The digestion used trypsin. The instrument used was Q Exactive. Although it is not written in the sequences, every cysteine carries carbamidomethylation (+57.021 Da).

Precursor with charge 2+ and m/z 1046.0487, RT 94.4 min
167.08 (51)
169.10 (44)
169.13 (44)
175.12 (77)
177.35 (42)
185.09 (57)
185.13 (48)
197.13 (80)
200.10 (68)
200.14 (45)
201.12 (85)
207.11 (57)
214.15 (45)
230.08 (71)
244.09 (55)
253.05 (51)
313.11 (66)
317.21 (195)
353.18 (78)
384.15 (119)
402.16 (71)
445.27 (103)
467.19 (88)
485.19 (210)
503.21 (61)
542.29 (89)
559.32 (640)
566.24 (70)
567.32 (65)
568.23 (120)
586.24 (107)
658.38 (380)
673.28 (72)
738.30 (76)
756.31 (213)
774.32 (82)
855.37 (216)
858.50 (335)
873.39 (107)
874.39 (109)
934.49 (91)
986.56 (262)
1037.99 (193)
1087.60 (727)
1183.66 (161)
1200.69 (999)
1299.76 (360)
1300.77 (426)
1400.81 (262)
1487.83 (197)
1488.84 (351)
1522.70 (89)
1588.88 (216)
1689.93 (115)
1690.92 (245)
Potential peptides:
1. AGDGTTTSTVLTQSIVNQGIK: 99%
Theoretical neutral mass: 2090.0855 Da
Precursor mass error: -1.3 ppm
Explained intensity: 74%
Bonds covered: 14 of 20
Residues the ladder does not order: A1-D3, G4-T5, S14-I15, G19-K21
Annotated peaks:
167.08 (51) (none)
169.10 (44) (none)
169.13 (44) (none)
175.12 (77) (none)
177.35 (42) (none)
185.09 (57) (none)
185.13 (48) (none)
197.13 (80) (none)
200.10 (68) (none)
200.14 (45) (none)
201.12 (85) (int. TV)
207.11 (57) (none)
214.15 (45) (none)
230.08 (71) (int. GDG)
244.09 (55) (b3)
253.05 (51) (none)
313.11 (66) (none)
317.21 (195) (y3)
353.18 (78) (none)
384.15 (119) (b5-H2O)
402.16 (71) (b5)
445.27 (103) (y4)
467.19 (88) (none)
485.19 (210) (b6-H2O)
503.21 (61) (none)
542.29 (89) (y5-NH3)
559.32 (640) (y5)
566.24 (70) (none)
567.32 (65) (none)
568.23 (120) (none)
586.24 (107) (b7-H2O)
658.38 (380) (y6)
673.28 (72) (b8-H2O)
738.30 (76) (none)
756.31 (213) (none)
774.32 (82) (b9-H2O)
855.37 (216) (none)
858.50 (335) (y8)
873.39 (107) (b10-H2O)
874.39 (109) (b10-H2O M+1)
934.49 (91) (none)
986.56 (262) (y9)
1037.99 (193) (none)
1087.60 (727) (y10)
1183.66 (161) (y11-NH3)
1200.69 (999) (y11)
1299.76 (360) (y12)
1300.77 (426) (y12 M+1)
1400.81 (262) (y13)
1487.83 (197) (y14)
1488.84 (351) (y14 M+1)
1522.70 (89) (none)
1588.88 (216) (y15)
1689.93 (115) (y16)
1690.92 (245) (none)